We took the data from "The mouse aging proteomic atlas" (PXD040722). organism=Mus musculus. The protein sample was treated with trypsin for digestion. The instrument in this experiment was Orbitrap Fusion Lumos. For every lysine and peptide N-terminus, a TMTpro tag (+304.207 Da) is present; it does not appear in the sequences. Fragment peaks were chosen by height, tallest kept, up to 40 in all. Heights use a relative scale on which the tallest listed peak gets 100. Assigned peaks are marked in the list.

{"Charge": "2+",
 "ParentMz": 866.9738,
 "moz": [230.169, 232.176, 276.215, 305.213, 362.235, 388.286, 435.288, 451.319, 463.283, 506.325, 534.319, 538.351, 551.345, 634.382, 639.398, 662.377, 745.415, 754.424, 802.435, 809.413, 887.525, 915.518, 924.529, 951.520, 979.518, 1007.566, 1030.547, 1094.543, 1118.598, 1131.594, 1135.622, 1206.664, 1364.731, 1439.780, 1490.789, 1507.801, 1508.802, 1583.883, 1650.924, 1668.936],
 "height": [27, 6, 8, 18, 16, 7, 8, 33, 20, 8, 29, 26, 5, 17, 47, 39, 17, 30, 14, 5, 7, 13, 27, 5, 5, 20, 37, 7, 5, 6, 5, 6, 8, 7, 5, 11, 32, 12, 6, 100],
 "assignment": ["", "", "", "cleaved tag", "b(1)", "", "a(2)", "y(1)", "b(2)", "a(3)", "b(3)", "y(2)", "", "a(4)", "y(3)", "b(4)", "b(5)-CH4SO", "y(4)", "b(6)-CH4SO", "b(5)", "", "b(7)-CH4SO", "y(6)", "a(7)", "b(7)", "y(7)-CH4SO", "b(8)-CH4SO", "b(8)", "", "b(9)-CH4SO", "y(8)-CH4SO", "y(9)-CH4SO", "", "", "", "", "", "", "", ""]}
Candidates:
* GTAQM(ox)GIDTSK [0.99]
Modified residues: oxidation on M5
Elemental formula: C60[13C]14H127N15[15N]4O25S
Calculated mass: 1731.9322 Da
Precursor error: +0.5 ppm
From protein: Perilipin-4 (Plin4, O88492)
Species: Mus musculus